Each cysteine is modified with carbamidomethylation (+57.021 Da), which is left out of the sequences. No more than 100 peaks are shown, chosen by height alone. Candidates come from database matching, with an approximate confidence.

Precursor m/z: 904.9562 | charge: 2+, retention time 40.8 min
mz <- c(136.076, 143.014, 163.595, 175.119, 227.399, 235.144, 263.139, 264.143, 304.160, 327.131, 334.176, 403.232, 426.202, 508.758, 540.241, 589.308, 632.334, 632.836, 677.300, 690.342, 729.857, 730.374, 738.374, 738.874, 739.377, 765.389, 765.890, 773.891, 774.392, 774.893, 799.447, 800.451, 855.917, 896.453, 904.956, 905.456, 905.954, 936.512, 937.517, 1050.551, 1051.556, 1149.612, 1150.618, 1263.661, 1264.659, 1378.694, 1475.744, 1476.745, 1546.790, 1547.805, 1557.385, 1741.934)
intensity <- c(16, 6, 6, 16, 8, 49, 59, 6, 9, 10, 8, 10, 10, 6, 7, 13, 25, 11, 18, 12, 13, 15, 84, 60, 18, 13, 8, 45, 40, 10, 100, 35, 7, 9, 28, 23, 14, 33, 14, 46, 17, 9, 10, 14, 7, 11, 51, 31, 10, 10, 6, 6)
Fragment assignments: 175.119 y1 +R, 304.160 y2 +E, 403.232 y3 +V, 589.308 y4 +W, 799.447 y6 +PL, 936.512 y7 +H, 1050.551 y8 +N, 1149.612 y9 +V, 1263.661 y10 +N, 632.334 y10++, 1378.694 y11 +D, 1475.744 y12 +P, 738.374 y12++, 1546.790 y13 +A, 773.891 y13++, 263.139 b2 +VY, 334.176 b3 +A, 729.857 y12-NH3++, 765.389 y13-NH3++, 235.144 a2, 896.453 precursor-NH3++, 904.956 precursor++, 327.131 int(PDN), 426.202 int(PDNV), 540.241 int(PDNVN), 677.300 int(PDNVNH), 136.076 imm. Y, 264.143 b2 iso1, 632.836 y10++ iso1, 738.874 y12++ iso1, 739.377 y12++ iso2, 765.890 y13-NH3++ iso1, 774.392 y13++ iso1, 774.893 y13++ iso2, 800.451 y6 iso1, 905.456 precursor++ iso1, 905.954 precursor++ iso2, 937.517 y7 iso1, 1051.556 y8 iso1, 1150.618 y9 iso1, 1264.659 y10 iso1, 1476.745 y12 iso1, 1547.805 y13 iso1
Interpretation: VYAPDNVNHPLWVER
Confidence: high
Mods: none
Theoretical neutral mass: 1807.9006 Da
Share of listed intensity explained: 93%
Backbone bonds with an ion: 12 of 14
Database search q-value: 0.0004
Protein match: Bifunctional polymyxin resistance protein ArnA (arnA, Q8XDZ3)
Species: Escherichia coli
Neutral mass: 1807.898 Da
Peptide ends: one end was not made by the enzyme

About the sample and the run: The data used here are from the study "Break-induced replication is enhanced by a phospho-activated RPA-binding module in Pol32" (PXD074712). Species in the dataset: Escherichia coli and Saccharomyces cerevisiae. The protein sample was treated with trypsin for digestion. How were the spectra acquired? On Orbitrap Exploris 480, using HCD.